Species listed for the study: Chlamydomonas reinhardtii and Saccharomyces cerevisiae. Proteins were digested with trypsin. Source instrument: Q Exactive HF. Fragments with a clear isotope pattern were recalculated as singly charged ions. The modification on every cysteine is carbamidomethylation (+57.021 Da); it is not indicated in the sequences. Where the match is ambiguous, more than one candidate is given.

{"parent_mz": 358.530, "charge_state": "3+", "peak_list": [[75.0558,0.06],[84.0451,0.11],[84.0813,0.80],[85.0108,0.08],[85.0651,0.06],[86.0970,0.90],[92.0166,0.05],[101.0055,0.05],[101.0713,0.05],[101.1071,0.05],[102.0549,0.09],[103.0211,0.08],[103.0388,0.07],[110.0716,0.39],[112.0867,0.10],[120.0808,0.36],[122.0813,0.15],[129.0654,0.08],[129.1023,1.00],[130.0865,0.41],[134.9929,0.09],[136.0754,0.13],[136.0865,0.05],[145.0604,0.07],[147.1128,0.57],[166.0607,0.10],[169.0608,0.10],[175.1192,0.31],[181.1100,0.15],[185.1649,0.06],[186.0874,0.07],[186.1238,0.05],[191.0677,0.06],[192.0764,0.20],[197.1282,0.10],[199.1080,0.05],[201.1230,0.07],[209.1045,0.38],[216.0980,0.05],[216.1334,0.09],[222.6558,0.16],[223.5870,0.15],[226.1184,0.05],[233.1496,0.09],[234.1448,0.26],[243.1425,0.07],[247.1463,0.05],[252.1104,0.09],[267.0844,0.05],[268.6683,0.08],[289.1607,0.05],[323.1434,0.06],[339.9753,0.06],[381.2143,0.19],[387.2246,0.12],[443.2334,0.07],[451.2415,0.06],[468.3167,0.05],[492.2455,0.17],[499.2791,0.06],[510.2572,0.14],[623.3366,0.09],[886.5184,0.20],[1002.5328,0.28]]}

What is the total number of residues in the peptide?
The peptide has 9 residues.

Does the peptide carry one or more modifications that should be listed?
No, none to report.

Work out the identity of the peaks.
147.1128 is y1; 234.1448 is y2; 381.2143 is y3; 510.2572 is y4; 623.3366 is y5; 1002.5328 is y8; 209.1045 is b2; 323.1434 is b3; 451.2415 is b4; 129.1023 is y1-H2O; 130.0865 is y1-NH3; 216.1334 is y2-H2O; 492.2455 is y4-H2O; 181.1100 is a2; 252.1104 is HN internal; 84.0451 is imm. E-H2O; 84.0813 is imm. K-NH3; 86.0970 is imm. L/I; 101.1071 is imm. K; 102.0549 is imm. E; 110.0716 is imm. H; 120.0808 is imm. F

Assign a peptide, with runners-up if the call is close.
AHNKLEFSK, probability 99%

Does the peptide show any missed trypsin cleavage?
1, C-terminal to K4.